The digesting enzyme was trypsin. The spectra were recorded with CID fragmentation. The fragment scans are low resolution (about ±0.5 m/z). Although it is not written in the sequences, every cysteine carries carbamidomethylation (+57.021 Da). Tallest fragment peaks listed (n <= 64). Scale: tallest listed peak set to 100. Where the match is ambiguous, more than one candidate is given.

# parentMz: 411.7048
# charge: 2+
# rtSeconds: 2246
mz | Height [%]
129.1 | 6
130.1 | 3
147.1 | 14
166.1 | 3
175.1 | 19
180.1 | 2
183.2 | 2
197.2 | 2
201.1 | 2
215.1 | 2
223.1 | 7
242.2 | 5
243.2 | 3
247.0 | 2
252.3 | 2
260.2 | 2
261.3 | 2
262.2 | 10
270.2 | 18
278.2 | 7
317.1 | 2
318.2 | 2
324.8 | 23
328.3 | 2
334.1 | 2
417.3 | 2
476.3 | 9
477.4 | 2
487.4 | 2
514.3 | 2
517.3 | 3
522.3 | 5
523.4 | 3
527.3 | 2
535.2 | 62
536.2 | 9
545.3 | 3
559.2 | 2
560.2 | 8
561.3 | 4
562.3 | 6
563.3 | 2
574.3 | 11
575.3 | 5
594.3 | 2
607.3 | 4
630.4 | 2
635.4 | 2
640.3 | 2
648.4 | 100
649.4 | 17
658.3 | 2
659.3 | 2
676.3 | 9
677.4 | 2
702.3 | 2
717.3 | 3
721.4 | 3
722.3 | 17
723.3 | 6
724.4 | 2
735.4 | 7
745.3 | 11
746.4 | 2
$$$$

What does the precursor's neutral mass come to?
The value is 821.395 Da, the product of (m/z − 1.00728) and 2.

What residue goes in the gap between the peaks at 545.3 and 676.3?
That is a gap of 131.0, so it matches methionine (M) (residue mass 131.0).

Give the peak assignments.
278.2  y2
535.2  y4
648.4  y5
324.8  y5²⁺
735.4  y6
175.1  b2
545.3  b5
676.3  b6
129.1  y1-H2O
717.3  y6-H2O
270.2  b3-H2O
527.3  b5-H2O
658.3  b6-H2O
147.1  y1 or a2
536.2  y4 M+1
649.4  y5 M+1
677.4  b6 M+1

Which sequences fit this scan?
- SSLEQMK: 0.99

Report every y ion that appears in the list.
y2, y4, y5 and y6.

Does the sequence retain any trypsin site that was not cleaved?
There are none.